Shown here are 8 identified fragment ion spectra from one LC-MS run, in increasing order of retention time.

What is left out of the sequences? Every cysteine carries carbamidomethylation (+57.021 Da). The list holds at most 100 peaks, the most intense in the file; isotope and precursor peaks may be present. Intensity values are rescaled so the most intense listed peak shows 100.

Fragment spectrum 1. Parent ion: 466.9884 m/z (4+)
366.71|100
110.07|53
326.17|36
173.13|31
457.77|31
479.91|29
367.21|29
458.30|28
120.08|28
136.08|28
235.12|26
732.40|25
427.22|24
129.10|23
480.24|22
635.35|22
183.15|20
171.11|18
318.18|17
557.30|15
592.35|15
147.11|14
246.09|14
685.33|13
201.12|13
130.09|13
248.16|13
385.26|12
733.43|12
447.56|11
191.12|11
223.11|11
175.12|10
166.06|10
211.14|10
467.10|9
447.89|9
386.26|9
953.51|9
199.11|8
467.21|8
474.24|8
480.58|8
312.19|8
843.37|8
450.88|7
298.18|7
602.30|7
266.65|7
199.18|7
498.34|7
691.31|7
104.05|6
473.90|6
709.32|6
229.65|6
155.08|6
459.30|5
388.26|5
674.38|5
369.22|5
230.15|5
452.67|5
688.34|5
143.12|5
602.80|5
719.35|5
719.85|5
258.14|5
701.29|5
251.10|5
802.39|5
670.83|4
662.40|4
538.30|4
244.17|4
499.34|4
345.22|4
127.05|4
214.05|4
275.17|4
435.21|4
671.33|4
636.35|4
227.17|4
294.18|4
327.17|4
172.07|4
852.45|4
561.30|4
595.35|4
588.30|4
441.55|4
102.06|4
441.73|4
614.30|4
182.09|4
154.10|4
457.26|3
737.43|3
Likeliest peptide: TPIDPHSYTDAAHPLTK with an M+1 precursor (99%)
Calculated mass: 1862.9163 Da
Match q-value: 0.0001
Order not fixed by the main ion series: S7-Y8, P14-L15
Assigned peaks:
110.07,imm(H)
129.10,y1-H2O
130.09,y1-NH3
136.08,imm(Y)
147.11,y1
171.11,a2
199.11,b2
229.65,y4²⁺
230.15,y2-H2O
248.16,y2
294.18,b3-H2O
298.18,y5²⁺
312.19,b3
326.17,int. PID
327.17,int. PID M+1
369.22,y7²⁺
427.22,b4
447.56,y12³⁺
447.89,y12³⁺ M+1
458.30,y4
459.30,y4 M+1
479.91,y13³⁺
480.24,y13³⁺ M+1
480.58,y13³⁺ M+2
588.30,y16³⁺
595.35,y5
602.30,y11²⁺
602.80,y11²⁺ M+1
670.83,y12²⁺
671.33,y12²⁺ M+1
701.29,int. PHSYTD
719.35,y13²⁺
719.85,y13²⁺ M+1
737.43,y7
852.45,y8
953.51,y9

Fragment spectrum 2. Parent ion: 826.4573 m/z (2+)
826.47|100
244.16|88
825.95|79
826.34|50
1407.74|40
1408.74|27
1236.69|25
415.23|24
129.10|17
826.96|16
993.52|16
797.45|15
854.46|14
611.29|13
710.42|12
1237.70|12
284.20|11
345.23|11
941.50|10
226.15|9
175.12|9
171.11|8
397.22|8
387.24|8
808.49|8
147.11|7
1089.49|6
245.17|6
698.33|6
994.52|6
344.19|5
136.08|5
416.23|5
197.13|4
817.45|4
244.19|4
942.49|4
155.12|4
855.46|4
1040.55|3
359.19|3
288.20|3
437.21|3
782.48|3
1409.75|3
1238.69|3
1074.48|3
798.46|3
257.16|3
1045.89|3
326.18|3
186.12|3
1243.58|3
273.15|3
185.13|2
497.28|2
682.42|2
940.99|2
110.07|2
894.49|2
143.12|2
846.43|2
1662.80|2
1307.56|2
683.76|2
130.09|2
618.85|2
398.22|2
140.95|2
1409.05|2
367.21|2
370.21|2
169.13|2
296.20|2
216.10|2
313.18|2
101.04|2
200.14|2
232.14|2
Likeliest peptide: KGSAAPVVSPPTSLDPK with an M+1 precursor (99%)
Calculated mass: 1649.8988 Da
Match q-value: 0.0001
Order not fixed by the main ion series: K1-G2, P6-V7, P11-L14
Assigned peaks:
129.10,y1-H2O
130.09,y1-NH3
147.11,y1
169.13,int. PV-CO
186.12,b2
197.13,int. PV
216.10,int. GSA
226.15,y2-H2O
244.16,y2
245.17,y2 M+1
273.15,b3
296.20,int. PVV
326.18,b4-H2O
344.19,b4
359.19,y3
387.24,a5
397.22,b5-H2O
398.22,b5-H2O M+1
415.23,b5
416.23,b5 M+1
618.85,y12²⁺
682.42,a8
710.42,b8
797.45,b9
798.46,b9 M+1
817.45,precursor-NH3²⁺
825.95,precursor²⁺
854.46,y8
855.46,y8 M+1
894.49,b10
941.50,y9
942.49,y9 M+1
1040.55,y10
1236.69,y12
1237.70,y12 M+1
1407.74,b15
1408.74,b15 M+1
1409.75,b15 M+2

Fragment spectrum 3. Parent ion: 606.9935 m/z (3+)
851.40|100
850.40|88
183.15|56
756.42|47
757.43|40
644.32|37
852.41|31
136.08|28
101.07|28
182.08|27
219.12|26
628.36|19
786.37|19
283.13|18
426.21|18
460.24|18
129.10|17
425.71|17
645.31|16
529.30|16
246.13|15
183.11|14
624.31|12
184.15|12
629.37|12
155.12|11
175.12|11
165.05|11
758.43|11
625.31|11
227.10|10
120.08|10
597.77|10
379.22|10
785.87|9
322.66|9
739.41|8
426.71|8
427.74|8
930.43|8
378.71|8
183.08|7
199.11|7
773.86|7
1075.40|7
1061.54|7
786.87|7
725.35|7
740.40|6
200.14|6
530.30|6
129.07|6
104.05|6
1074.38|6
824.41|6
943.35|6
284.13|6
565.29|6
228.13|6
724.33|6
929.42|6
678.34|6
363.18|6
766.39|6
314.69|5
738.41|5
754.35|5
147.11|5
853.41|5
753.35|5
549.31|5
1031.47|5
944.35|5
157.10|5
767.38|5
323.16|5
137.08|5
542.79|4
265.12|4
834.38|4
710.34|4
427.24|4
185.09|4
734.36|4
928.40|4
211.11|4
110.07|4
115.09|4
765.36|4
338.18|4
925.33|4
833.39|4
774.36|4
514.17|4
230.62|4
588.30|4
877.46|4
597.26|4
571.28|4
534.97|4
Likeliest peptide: KTLDAVQPIPESAQYR with an M+3 precursor (99%)
Calculated mass: 1814.9527 Da
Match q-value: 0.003
Order not fixed by the main ion series: K1-A5, S12-Q14
Assigned peaks:
101.07,imm(Q)
136.08,imm(Y)
137.08,imm(Y) M+1
175.12,y1
314.69,b6²⁺
338.18,y2
378.71,b7²⁺
379.22,b7²⁺ M+1
425.71,y7²⁺
426.21,y7²⁺ M+1
426.71,y7²⁺ M+2
427.24,b8²⁺
427.74,b8²⁺ M+1
529.30,b5
530.30,b5 M+1
624.31,y5
628.36,b6
629.37,b6 M+1
738.41,b7-H2O
739.41,b7-H2O M+1
753.35,y6
754.35,y6 M+1
756.42,b7
757.43,b7 M+1
758.43,b7 M+2
850.40,y7
851.40,y7 M+1
852.41,y7 M+2
853.41,y7 M+3

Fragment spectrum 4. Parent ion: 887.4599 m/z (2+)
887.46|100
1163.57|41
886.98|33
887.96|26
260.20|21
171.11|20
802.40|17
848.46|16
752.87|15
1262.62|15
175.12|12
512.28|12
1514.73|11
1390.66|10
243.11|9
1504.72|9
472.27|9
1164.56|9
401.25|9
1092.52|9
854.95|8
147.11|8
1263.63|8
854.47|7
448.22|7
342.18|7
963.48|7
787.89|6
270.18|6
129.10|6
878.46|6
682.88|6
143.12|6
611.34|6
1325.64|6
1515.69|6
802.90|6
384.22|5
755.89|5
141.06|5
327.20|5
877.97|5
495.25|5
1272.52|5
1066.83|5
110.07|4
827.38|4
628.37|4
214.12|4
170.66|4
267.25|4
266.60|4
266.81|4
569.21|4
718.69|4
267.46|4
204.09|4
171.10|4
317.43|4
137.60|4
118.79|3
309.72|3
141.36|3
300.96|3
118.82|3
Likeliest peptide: AVVNQVAEN(+0.98)GYRPDLK (99%)
Calculated mass: 1772.9057 Da
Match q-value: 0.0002
Order not fixed by the main ion series: A1-V2, G10-Y11, P13-D14
Assigned peaks:
129.10,y1-H2O
143.12,a2
147.11,y1
171.11,b2
214.12,int. VN
243.11,int. NQ
260.20,y2
270.18,b3
342.18,int. VNQ
384.22,b4
472.27,y4
495.25,b5-NH3
512.28,b5
611.34,b6
628.37,y5
752.87,y13²⁺
802.40,y14²⁺
802.90,y14²⁺ M+1
848.46,y7
878.46,precursor-H2O²⁺
887.46,precursor²⁺
887.96,precursor²⁺ M+1
963.48,y8
1092.52,y9
1163.57,y10
1262.62,y11
1263.63,y11 M+1
1504.72,y13
1514.73,b14

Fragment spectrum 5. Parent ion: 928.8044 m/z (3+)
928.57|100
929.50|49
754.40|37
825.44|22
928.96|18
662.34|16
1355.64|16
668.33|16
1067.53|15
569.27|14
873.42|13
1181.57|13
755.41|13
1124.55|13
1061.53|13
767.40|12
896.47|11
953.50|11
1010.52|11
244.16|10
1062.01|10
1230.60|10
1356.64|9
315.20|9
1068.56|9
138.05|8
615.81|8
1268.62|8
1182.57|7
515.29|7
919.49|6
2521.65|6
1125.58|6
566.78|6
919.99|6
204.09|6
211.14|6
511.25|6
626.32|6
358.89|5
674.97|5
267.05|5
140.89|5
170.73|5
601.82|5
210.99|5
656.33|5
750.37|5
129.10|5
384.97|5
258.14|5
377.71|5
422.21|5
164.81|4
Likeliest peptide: EKFASVPSGGGGGVVVSSGGGGGAAPAAAEAPK with an M+1 precursor (99%)
Calculated mass: 2782.3886 Da
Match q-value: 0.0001
Order not fixed by the main ion series: E1-K2, F3-V6, P7-V14, P26-A28, A29-E30, P32-K33
Assigned peaks:
129.10,y1-H2O
244.16,y2
258.14,b2
315.20,y3
377.71,y8²⁺
515.29,y5
615.81,b14²⁺
656.33,b15-H2O²⁺
662.34,b6
754.40,y8
755.41,y8 M+1
825.44,y9
896.47,y10
953.50,y11
1010.52,y12
1061.53,y27²⁺
1067.53,y13
1124.55,y14
1181.57,y15
1182.57,y15 M+1
1230.60,b14
1268.62,y16
1355.64,y17
1356.64,y17 M+1

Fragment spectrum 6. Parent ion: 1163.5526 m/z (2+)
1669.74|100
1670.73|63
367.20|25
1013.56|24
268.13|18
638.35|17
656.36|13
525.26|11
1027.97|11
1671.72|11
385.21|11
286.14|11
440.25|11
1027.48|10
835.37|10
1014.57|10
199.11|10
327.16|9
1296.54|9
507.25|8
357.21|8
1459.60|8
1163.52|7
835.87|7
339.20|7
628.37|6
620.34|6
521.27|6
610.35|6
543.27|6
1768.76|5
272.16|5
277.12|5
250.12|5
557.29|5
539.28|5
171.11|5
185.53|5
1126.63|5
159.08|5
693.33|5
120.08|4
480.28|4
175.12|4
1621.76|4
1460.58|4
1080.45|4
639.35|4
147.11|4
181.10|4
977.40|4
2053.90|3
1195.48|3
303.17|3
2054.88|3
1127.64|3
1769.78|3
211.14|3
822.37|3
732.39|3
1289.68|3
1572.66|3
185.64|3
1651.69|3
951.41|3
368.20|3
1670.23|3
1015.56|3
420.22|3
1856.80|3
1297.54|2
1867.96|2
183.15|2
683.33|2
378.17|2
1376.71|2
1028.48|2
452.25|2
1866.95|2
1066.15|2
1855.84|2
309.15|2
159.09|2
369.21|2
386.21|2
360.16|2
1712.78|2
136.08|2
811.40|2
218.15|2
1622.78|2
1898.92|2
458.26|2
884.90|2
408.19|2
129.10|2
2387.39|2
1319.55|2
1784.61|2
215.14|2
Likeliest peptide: SALPTSVPLYTDEEEWSSWK with an M+1 precursor (99%)
Calculated mass: 2324.0849 Da
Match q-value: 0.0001
Order not fixed by the main ion series: S1-A2, S18-W19
Assigned peaks:
129.10,y1-H2O
136.08,imm(Y)
147.11,y1
159.08,b2
159.09,imm(W)
171.11,int. PT-CO
181.10,int. PT-H2O
183.15,int. LP-CO
199.11,int. PT
211.14,int. LP
268.13,int. PTS-H2O
272.16,b3
286.14,int. PTS
369.21,b4
385.21,int. PTSV
386.21,int. PTSV M+1
420.22,y3
452.25,b5-H2O
507.25,y4
539.28,b6-H2O
557.29,b6
628.37,a7
638.35,b7-H2O
656.36,b7
693.33,y5
822.37,y6
835.37,y13²⁺
835.87,y13²⁺ M+1
884.90,y14²⁺
951.41,y7
1027.48,y17²⁺
1027.97,y17²⁺ M+1
1028.48,y17²⁺ M+2
1080.45,y8
1195.48,y9
1296.54,y10
1297.54,y10 M+1
1459.60,y11
1572.66,y12
1651.69,y13-H2O
1669.74,y13
1670.73,y13 M+1
1855.84,y15
2053.90,y17

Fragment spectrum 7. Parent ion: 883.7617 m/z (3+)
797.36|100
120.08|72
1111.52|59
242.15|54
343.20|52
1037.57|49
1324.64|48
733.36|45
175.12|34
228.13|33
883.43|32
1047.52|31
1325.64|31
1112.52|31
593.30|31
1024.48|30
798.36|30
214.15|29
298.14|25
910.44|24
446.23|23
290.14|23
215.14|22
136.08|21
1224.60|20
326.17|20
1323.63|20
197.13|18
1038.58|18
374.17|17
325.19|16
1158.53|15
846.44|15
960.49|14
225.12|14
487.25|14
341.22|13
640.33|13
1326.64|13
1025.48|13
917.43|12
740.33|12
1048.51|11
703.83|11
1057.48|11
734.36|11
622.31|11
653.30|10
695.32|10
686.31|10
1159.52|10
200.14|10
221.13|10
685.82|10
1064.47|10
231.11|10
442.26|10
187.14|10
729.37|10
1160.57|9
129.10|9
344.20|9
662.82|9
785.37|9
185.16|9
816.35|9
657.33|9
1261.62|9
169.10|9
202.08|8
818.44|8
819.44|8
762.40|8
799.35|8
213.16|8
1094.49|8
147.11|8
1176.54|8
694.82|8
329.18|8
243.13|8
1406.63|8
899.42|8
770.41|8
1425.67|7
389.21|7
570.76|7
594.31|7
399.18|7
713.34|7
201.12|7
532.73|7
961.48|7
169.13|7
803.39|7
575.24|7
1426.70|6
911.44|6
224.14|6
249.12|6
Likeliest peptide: QLTPAEYNTGTFTLSNLGM(+15.99)FGVDR with an M+1 precursor (99%)
Calculated mass: 2647.2588 Da
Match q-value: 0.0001
Order not fixed by the main ion series: Q1-L2, P4-E6, T9-T11, F12-T13
Assigned peaks:
120.08,imm(F)
136.08,imm(Y)
169.10,int. PA
175.12,y1
187.14,int. LT-CO
197.13,int. LT-H2O
200.14,int. NL-CO
201.12,int. LS
202.08,int. SN
214.15,a2
215.14,int. LT
221.13,int. TF-CO
224.14,b2-H2O
225.12,b2-NH3
228.13,int. NL
231.11,int. TF-H2O
242.15,b2
249.12,int. TF
290.14,y2
298.14,int. PAE
325.19,b3-H2O
326.17,b3-NH3
343.20,b3
344.20,b3 M+1
374.17,int. NTGT
389.21,y3
399.18,y7²⁺
446.23,y4
575.24,int. PAEYN
593.30,y5
594.31,y5 M+1
622.31,b6-H2O
640.33,b6
733.36,y7-CH4SO
734.36,y7-CH4SO M+1
740.33,y6
785.37,b7-H2O
797.36,y7
798.36,y7 M+1
803.39,b7
846.44,y8-CH4SO
899.42,b8-H2O
910.44,y8
911.44,y8 M+1
917.43,b8
960.49,y9-CH4SO
961.48,y9-CH4SO M+1
1024.48,y9
1025.48,y9 M+1
1047.52,y10-CH4SO
1094.49,y10-NH3
1111.52,y10
1112.52,y10 M+1
1158.53,b11-H2O
1176.54,b11
1224.60,y11
1324.64,precursor²⁺

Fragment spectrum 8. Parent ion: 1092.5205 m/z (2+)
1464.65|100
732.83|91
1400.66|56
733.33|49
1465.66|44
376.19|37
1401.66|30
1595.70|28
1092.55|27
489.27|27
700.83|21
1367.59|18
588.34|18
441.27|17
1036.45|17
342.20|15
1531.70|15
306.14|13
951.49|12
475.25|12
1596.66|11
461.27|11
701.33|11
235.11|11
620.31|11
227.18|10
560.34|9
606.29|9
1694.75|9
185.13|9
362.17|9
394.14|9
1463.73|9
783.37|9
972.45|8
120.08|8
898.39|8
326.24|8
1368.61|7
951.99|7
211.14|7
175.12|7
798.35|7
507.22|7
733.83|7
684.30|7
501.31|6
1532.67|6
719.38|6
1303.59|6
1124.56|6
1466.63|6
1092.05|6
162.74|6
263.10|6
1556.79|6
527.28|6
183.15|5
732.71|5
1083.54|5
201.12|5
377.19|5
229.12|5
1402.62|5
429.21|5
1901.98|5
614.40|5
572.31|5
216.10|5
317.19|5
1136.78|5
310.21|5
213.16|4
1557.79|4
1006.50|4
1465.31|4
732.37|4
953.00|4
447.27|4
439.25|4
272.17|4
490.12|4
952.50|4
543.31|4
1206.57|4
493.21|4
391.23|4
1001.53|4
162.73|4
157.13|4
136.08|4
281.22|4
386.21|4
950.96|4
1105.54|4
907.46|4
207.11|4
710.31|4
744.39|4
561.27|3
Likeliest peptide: FDLLVMPPSFPYGGM(+15.99)ENPR with an M+1 precursor (98%)
Calculated mass: 2182.0227 Da
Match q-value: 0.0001
Order not fixed by the main ion series: F1-D2, P8-F10, P11-E16
Assigned peaks:
120.08,imm(F)
136.08,imm(Y)
175.12,y1
201.12,int. DL-CO
213.16,int. LV
227.18,int. LL
229.12,int. DL
235.11,a2
263.10,b2
272.17,y2
326.24,int. LLV
342.20,int. DLL
376.19,b3
377.19,b3 M+1
386.21,y3
429.21,int. PPSF
441.27,int. DLLV
461.27,a4
489.27,b4
560.34,a5
588.34,b5
684.30,y12²⁺
700.83,y13-CH4SO²⁺
701.33,y13-CH4SO²⁺ M+1
719.38,b6
732.83,y13²⁺
733.33,y13²⁺ M+1
733.83,y13²⁺ M+2
798.35,y14²⁺
972.45,y9-CH4SO
1036.45,y9
1367.59,y12
1368.61,y12 M+1
1400.66,y13-CH4SO
1401.66,y13-CH4SO M+1
1464.65,y13
1465.66,y13 M+1
1531.70,y14-CH4SO
1595.70,y14
1694.75,y15

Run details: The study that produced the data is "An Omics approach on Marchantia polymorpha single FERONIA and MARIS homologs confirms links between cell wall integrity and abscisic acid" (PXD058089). Organism(s): Marchantia polymorpha. Sample details: run type: fraction series; material: thallus with rhizoids; pooled conditions: Tak-1, Tak-2, Mpfer-1, Mpmri-1; extract: strong cation exchange fractionation; fraction: SCX fraction 7. The digestion used trypsin. Fragmentation: HCD; instrument: Q Exactive Plus.